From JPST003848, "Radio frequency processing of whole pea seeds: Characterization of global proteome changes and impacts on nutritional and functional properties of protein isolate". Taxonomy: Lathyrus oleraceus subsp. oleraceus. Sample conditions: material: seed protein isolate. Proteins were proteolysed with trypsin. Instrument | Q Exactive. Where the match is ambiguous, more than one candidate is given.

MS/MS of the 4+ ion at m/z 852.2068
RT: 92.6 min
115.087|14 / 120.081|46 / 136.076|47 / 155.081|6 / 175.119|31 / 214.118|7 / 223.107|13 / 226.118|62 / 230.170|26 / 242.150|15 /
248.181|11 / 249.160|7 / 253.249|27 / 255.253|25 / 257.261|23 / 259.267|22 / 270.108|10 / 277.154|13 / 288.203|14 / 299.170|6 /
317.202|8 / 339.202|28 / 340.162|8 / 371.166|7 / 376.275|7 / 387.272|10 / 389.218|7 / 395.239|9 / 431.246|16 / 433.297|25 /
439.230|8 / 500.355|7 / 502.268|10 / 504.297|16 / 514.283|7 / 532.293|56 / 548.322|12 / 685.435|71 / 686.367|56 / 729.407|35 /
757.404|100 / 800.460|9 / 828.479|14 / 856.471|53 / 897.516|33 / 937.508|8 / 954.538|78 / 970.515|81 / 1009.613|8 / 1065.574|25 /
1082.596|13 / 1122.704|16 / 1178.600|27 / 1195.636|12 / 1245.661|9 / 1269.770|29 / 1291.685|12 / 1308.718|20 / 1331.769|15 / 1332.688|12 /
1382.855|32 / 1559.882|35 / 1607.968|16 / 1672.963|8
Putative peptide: (+229.16)-SNTPGAVNPQLYLQFLTSYQGPDGQLVLR, 0.99
PTMs: a TMT 6/10/11-plex tag on the N-terminus
Error: +1.5 ppm
Bond coverage: 20 of 28
Source protein: Protein transport protein SEC23 (KIW84_052933, A0A9D4WRD7)
Residues: 466-494
Organism: Pisum sativum
Precursor neutral mass: 3404.798 Da
Order taken from the database: P4-G5, P9-Q10, Y12-T17, G24-Q25
Interpreted peaks: 175.119 [y1] | 288.203 [y2] | 387.272 [y3] | 500.355 [y4] | 685.435 [y6] | 800.460 [y7] | 897.516 [y8] | 954.538 [y9] | 1082.596 [y10] | 1245.661 [y11] | 1332.688 [y12] | 317.202 [b1] | 431.246 [b2] | 532.293 [b3] | 686.367 [b5] | 757.404 [b6] | 856.471 [b7] | 970.515 [b8] | 1195.636 [b10] | 1308.718 [b11] | 937.508 [y9-17] | 1065.574 [y10-17] | 514.283 [b3-18] | 1178.600 [b10-17] | 1291.685 [b11-17] | 504.297 [a3] | 729.407 [a6] | 828.479 [a7] | 155.081 [internal-PG] | 214.118 [internal-VN] | 226.118 [internal-PQ] | 242.150 [internal-QL] | 249.160 [internal-LY-28] | 270.108 [internal-GPD] | 277.154 [internal-LY] | 299.170 [internal-GQL] | 339.202 [internal-PQL] | 340.162 [internal-NPQ] | 389.218 [internal-LQF] | 439.230 [internal-VNPQ] | 502.268 [internal-PQLY] | 120.081 [immonium F] | 136.076 [immonium Y] | 230.170 [tag ion]